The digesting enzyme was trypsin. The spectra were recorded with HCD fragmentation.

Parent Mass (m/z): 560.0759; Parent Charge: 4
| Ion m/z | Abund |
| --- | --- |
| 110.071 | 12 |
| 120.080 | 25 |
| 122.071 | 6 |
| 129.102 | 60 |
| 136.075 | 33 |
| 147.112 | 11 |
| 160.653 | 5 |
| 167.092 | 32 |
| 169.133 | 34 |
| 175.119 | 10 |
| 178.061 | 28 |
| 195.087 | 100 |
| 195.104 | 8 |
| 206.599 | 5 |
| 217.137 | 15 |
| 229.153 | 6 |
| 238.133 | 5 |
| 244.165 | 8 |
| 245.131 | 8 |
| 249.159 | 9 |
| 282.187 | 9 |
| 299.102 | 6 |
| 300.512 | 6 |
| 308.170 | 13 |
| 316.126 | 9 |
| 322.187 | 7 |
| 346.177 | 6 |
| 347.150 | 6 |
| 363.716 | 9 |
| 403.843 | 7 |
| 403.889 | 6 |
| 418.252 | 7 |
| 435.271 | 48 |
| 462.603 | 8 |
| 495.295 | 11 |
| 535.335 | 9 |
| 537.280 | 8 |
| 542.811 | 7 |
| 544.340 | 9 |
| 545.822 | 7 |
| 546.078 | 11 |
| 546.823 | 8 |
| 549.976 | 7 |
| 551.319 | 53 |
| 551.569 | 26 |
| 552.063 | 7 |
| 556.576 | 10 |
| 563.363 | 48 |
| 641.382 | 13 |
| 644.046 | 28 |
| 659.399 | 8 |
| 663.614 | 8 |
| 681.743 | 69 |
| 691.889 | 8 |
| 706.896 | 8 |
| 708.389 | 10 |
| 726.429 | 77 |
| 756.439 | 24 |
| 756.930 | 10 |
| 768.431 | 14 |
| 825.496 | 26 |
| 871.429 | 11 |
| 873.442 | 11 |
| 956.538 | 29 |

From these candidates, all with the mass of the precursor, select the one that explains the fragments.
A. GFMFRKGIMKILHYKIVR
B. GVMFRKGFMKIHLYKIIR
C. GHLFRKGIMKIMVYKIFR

GHLFRKGIMKIMVYKIFR, candidate C.

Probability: 99%
Fragment annotation: immonium H at 110.07; immonium F at 120.08; immonium Y at 136.08; a(2) at 167.09; y(1) at 175.12; b(2) at 195.09; internal IM-CO at 217.14; internal IM at 245.13; y(4)^2 at 282.19; b(3) at 308.17; y(2) at 322.19; y(5)^2 at 363.72; y(3) at 435.27; y(17)^4 at 545.82; y(17)^4 iso1 at 546.08; y(4) at 563.36; b(11)^2 at 641.38; y(15)^3 at 644.05; y(16)^3 at 681.74; b(12)^2 at 706.90; y(5) at 726.43; b(13)^2 at 756.44; y(6) at 825.50; y(7) at 956.54